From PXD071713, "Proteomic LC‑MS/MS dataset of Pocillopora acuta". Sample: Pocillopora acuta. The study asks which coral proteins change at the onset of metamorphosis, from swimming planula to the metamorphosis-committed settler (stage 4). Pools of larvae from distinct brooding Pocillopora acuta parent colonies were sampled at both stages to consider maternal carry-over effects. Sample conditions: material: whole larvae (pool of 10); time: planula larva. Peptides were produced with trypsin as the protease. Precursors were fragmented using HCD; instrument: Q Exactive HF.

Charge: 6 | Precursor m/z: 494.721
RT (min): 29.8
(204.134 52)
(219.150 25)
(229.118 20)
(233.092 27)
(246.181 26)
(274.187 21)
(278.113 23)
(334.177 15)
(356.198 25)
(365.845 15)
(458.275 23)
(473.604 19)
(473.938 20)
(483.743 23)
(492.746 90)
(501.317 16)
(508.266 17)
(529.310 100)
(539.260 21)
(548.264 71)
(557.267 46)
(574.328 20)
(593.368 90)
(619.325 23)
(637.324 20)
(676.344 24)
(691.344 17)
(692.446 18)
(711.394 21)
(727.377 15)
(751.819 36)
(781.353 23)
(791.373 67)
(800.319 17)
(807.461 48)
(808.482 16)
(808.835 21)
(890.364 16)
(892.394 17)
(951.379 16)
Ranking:
1. YNFEQFHFHWGGNDAEGSEHRVDGK	very likely
Chemical formula: C132H175N39O41 | Calculated monoisotopic mass: 2962.2808 Da | Backbone bonds with an ion: 7 of 24 | Neutral mass: 2962.282 Da
Peak identities: 204.134 is y2; 574.328 is y5; 711.394 is y6; 356.198 is y6^2; 492.746 is y9^2; 557.267 is y10^2; 278.113 is b2; 890.364 is b14^2; 483.743 is y9-H2O^2; 548.264 is y10-H2O^2; 508.266 is int HRVD